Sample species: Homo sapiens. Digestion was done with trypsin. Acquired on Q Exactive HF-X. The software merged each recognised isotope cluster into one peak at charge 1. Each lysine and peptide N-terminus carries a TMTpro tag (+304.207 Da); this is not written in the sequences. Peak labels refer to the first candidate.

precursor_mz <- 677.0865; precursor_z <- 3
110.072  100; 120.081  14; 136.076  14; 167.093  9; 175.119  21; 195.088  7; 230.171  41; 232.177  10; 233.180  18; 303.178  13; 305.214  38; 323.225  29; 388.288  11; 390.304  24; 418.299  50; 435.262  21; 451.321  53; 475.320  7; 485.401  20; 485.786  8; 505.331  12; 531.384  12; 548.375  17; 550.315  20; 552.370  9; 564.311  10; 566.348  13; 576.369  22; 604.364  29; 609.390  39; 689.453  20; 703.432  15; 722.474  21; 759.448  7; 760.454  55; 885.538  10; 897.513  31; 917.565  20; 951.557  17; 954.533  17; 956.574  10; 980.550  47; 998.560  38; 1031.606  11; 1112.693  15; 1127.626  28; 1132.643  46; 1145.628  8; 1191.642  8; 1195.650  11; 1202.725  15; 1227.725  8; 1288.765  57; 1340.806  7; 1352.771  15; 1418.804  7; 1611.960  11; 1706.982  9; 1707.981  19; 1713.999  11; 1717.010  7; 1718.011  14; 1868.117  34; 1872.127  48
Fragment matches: y1 +K = 451.321, y2 +D = 566.348, y4 +NK = 1112.693, y5 +D = 1227.725, y6 +L = 1340.806, y9 +SAL = 1611.960, b1 +I = 418.299, b2 +S = 505.331, b3 +A = 576.369, b4 +L = 689.453, b6 +LD = 917.565, b7 +N = 1031.606, a1 = 390.304, a3 = 548.375, whole tag = 305.214
Putative IDs:
#1 ISALLDNKDK (confidence 99%)
Chemical formula: C72[13C]21H160N16[15N]6O26 | Precursor mass error: -1.2 ppm | Bonds covered: 9 of 9 | From protein: Protein phosphatase 1 regulatory subunit 12B (PPP1R12B, O60237) | Order taken from the database: none